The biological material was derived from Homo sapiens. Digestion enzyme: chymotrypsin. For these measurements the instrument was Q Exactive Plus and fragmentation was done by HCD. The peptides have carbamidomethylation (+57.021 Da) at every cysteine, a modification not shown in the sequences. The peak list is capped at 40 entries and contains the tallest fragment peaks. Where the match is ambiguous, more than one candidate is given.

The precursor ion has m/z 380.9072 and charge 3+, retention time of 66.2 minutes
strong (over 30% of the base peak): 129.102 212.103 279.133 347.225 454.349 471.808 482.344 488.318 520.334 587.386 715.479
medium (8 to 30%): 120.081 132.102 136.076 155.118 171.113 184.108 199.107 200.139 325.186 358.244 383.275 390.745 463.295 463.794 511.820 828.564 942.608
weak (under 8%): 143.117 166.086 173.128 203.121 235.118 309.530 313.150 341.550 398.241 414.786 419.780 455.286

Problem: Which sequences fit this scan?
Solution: TPNIKVSRLL (prob. 0.99)

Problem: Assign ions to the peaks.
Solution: 520.334 [y9++], 587.386 [y5+], 212.103 [int(PN)], 347.225 [y9+++], 488.318 [y4+], 715.479 [y6+], 471.808 [y8++], 828.564 [y7+], 325.186 [int(PNI)], 383.275 [y3-H2O+], 132.102 [y1+], 358.244 [y6++], 942.608 [y8+], 463.295 [y8-NH3++], 171.113 [a2+], 184.108 [int(PN-CO)], 511.820 [y9-NH3++], 199.107 [b2+], 414.786 [y7++], 313.150 [b3+]